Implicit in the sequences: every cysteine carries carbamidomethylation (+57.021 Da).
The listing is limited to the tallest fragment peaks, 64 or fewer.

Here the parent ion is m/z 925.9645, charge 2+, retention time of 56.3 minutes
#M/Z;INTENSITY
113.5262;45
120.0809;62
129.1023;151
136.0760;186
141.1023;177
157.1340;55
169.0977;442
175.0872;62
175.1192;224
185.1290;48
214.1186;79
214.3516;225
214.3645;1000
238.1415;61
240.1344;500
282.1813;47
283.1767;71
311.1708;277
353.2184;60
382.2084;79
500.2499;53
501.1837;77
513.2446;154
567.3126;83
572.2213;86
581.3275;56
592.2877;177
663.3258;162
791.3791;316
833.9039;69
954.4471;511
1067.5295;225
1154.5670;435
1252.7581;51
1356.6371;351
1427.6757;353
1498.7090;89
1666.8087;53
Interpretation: ALPAAAW(+15.99)SLYQAGCSLR
Conf.: good
Mods: oxidation on W7
Chemical formula: C82H127N23O24S
Theoretical neutral mass: 1849.9145 Da
Error: -0.0 ppm
Bonds covered: 12 of 16
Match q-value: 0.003
Protein: Ribosomal oxygenase 1 (RIOX1, Q9H6W3)
Residues: 281-297
Precursor neutral mass: 1849.914 Da
Residues the ladder does not order: A1-L2, G13-L16
Fragment annotation: 175.12 is y1 +R, 592.29 is y5, 663.33 is y6 +A, 791.38 is y7 +Q, 954.45 is y8 +Y, 1067.53 is y9 +L, 1154.57 is y10 +S, 1356.64 is y11 +W(+15.99), 1427.68 is y12 +A, 1498.71 is y13 +A, 1666.81 is y15 +PA, 833.90 is y15^2+, 185.13 is b2 +AL, 282.18 is b3 +P, 353.22 is b4 +A, 157.13 is a2, 141.10 is PA-CO internal, 169.10 is PA internal, 214.12 is AAA internal, 240.13 is PAA internal, 311.17 is PAAA internal, 513.24 is PAAAW(+15.99) internal, 136.08 is immonium Y

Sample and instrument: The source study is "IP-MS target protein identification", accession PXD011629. Sample conditions: material: SDS-PAGE gel band of immunoprecipitate; treatment: immunoprecipitation with monoclonal antibody; extract: antibody pull-down, in-gel digest. Proteolysis was carried out with trypsin. Frag. method: HCD.